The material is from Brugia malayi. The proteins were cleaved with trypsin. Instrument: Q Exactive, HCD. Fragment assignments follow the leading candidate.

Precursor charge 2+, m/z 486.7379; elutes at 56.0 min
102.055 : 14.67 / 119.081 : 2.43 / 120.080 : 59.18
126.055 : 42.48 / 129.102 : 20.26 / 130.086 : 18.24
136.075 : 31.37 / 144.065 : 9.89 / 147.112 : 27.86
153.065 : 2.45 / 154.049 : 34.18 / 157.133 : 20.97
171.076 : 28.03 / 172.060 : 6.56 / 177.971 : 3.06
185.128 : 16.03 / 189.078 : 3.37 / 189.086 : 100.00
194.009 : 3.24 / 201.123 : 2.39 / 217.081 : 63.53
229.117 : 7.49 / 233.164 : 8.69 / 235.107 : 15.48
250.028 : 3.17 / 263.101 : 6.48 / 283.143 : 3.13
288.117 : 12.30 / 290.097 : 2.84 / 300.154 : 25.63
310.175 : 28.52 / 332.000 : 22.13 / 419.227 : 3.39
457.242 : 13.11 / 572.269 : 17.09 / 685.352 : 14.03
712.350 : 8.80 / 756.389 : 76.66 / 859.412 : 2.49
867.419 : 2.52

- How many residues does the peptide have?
  It has 8 residues.

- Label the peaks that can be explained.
  102.055 is imm E, 120.080 is imm F, 129.102 is y1-18, 130.086 is y1-17, 136.075 is imm Y, 147.112 is y1, 157.133 is int(AL-28), 185.128 is int(AL), 189.086 is a2, 201.123 is int(LD-28), 217.081 is b2, 229.117 is int(LD), 235.107 is int(DF-28), 263.101 is int(DF), 288.117 is b3, 300.154 is int(ALD), 310.175 is y2, 457.242 is y3, 572.269 is y4, 685.352 is y5, 756.389 is y6, 867.419 is y7-18

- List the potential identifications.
  SEALDFYK
Probability correct: 0.99
Next best: n/a